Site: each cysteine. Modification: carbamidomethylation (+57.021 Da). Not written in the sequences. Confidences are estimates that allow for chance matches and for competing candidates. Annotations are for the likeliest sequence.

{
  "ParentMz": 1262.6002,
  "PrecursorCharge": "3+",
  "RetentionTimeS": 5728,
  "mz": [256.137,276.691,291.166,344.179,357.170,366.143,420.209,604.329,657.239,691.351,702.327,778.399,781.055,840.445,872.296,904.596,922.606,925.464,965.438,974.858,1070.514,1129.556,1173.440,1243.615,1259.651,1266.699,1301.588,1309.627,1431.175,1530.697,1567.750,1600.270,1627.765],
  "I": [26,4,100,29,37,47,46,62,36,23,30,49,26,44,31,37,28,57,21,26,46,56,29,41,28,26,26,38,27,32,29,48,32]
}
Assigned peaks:
291.166: y3
344.179: internal-LTE
420.209: y4
604.329: y6
778.399: y8
925.464: y9
1070.514: y20²⁺
1301.588: y12
1431.175: b26²⁺
1600.270: y30²⁺
Possible sequences:
1. DQLTEVDLSDFVAGRPEAEALEVMNMFSSALEGSK, probability 0.90
Chemical formula: C162H257N41O59S2
Monoisotopic mass: 3784.7812 Da
Precursor error: -0.6 ppm
Cleavages seen: 8 of 34
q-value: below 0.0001
Observed mass: 3784.779 Da
Residues whose order the peaks leave open: D1-E5, V6-R15, P16-V23, M24-M26, A30-L31, G33-K35

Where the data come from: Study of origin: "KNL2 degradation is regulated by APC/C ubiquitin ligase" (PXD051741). The specimen is from Arabidopsis thaliana. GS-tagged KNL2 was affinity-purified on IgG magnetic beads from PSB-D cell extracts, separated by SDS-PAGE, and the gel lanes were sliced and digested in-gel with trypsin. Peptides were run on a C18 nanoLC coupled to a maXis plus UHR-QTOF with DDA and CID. Recorded for this sample: extract: IgG bead affinity purification, in-gel tryptic digest. Protease for the digest: trypsin. Measurements were performed with maXis as the instrument.